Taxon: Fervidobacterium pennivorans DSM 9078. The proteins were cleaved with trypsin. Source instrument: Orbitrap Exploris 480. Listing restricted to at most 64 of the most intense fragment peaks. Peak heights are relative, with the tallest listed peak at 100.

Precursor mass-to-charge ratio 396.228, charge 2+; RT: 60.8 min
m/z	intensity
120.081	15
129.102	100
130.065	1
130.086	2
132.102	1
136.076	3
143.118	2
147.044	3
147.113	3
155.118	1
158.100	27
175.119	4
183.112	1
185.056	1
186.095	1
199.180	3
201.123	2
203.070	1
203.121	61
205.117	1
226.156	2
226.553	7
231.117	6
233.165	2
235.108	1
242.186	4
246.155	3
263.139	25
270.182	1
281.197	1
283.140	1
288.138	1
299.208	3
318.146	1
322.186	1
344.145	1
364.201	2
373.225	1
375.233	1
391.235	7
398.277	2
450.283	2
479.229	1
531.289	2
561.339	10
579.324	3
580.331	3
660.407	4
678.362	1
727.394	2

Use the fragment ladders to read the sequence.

The precursor has m/z 396.228 and charge 2+, which gives a neutral mass of 790.441 Da.

y series read C-terminus first; origin at water plus a proton (19.018):
y2 263.139: +244.121 = a gap consistent with F + P, or L/I + M
y3 391.235: +128.096 = K
y5 561.339: +170.104 = a gap consistent with A + V, or G + L/I
y6 660.407: +99.068 = V
From the final y ion to the whole peptide (MH+): 131.04 = M

The b ions, taken from the N-terminus, build up from a proton (1.007):
b2 231.117: +230.110 = a gap consistent with E + T, or M + V
b3 288.138: +57.021 = G

b 288.138 plus y 391.235 differs from the neutral mass plus two protons by 113.08 = L/I

Partial sequence: MVGLK<gap 244.121>. L is written for L/I.

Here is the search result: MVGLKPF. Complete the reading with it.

Gap 244.121 -> PF (244.121)
Peptide mass: 790.441 Da (calculated).

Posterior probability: 0.95
Fragment annotation: 263.139 y2 +PF, 391.235 y3 +K, 561.339 y5 +GL, 660.407 y6 +V, 231.117 b2 +MV, 288.138 b3 +G, 373.225 y3-H2O, 203.121 a2, 270.182 internal VGL, 299.208 internal GLK, 398.277 internal VGLK, 120.081 imm. F